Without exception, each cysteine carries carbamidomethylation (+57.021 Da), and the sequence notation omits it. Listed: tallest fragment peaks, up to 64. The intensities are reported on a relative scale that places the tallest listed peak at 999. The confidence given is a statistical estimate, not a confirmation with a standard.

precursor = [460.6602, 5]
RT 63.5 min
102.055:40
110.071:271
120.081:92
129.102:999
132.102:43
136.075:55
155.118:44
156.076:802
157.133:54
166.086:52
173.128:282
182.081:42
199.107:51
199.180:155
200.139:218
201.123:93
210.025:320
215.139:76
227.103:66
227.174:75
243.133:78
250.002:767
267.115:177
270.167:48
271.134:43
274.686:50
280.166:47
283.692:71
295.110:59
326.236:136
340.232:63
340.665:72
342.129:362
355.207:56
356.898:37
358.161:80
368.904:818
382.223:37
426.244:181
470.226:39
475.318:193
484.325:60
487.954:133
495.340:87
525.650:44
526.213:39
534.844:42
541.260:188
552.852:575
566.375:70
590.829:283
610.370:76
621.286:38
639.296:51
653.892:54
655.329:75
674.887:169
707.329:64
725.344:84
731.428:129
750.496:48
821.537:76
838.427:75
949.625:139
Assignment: AKPEDPSLLEDPRIKAIAAKH (firm)
Molecular formula: C102H171N29O31
Calculated monoisotopic mass: 2298.2696 Da
Mass error: -2.2 ppm
Intensity explained: 59%
Cleavages seen: 11 of 20
Taxon: Homo sapiens
Measured neutral mass: 2298.265 Da
Order taken from the database: A1-K2, P3-D5, P6-S7, E10-D11, P12-K15, A19-K20
Labelled peaks:
- y1, 156.076
- y3, 355.207
- y4, 426.244
- y5²⁺, 270.167
- y6, 610.370
- y10²⁺, 552.852
- y10³⁺, 368.904
- y12²⁺, 674.887
- y13²⁺, 731.428
- y13³⁺, 487.954
- y14³⁺, 525.650
- b2, 200.139
- b5, 541.260
- b5²⁺, 271.134
- b7, 725.344
- b8, 838.427
- b3-NH3, 280.166
- b6-NH3, 621.286
- b7-H2O, 707.329
- internal SL-CO, 173.128
- internal PE-CO, 199.107
- internal LL-CO, 199.180
- internal SL, 201.123
- internal LE-CO, 215.139
- internal PE, 227.103
- internal LL, 227.174
- internal LE, 243.133
- internal PED, 342.129
- internal LED, 358.161
- internal KPED, 470.226
- internal PRIK, 495.340
- internal PEDPS, 526.213
- internal PRIKA, 566.375
- internal PEDPSL, 639.296
- internal PSLLED, 655.329
- E immonium, 102.055
- H immonium, 110.071

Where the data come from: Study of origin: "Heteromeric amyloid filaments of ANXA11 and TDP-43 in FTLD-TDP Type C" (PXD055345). The sample material stems from Homo sapiens. Sarkosyl-insoluble filaments were extracted from cortex of individuals with FTLD-TDP Type C and analysed by chymotryptic peptide mass spectrometry. The aim was to identify the proteins that make up the filaments, including ANXA11 together with TDP-43. Runs are STAGE-tip peptide fractions from two individuals. Sample details: material: prefrontal cortex, sarkosyl-insoluble filament extract; clinical group: FTLD-TDP type C; extract: sarkosyl-insoluble, chymotrypsin digest; fraction: 4. Proteolysis: chymotrypsin. Instrument used: Q Exactive Plus. Fragmentation used: HCD.